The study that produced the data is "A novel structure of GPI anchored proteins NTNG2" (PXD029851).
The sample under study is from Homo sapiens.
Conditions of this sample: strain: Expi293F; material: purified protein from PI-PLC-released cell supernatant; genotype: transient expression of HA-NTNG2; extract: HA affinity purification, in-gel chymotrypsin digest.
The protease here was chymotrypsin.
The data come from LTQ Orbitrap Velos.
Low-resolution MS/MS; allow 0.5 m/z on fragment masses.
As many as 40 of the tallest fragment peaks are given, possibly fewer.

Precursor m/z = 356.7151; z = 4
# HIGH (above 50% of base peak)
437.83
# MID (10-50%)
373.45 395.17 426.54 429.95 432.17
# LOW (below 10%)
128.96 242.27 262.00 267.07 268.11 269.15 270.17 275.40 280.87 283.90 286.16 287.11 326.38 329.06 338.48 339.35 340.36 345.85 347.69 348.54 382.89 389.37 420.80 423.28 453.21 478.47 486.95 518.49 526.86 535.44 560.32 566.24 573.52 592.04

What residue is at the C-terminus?
F, that is, phenylalanine.

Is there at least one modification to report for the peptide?
The answer is no.

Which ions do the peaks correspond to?
373.45: y6^2
429.95: y7^2 +L
486.95: y8^2 +N
535.44: y9^2 +P
592.04: y10^2 +L
395.17: y10^3
437.83: y11^3 +K
242.27: b2 +IK

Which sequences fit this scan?
IKLPNLGKHEKF
Confidence in the match: 99%

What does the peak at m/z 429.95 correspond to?
m/z 429.95 is assigned as y7^2, that is, the last 7 residues (LGKHEKF), charge 2+.

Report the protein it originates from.
Creatine kinase B-type (CKB, P12277), residues 297 to 308.

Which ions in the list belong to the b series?
b2.

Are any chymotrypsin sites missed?
The missed-cleavage count is 1, with no cut after L6.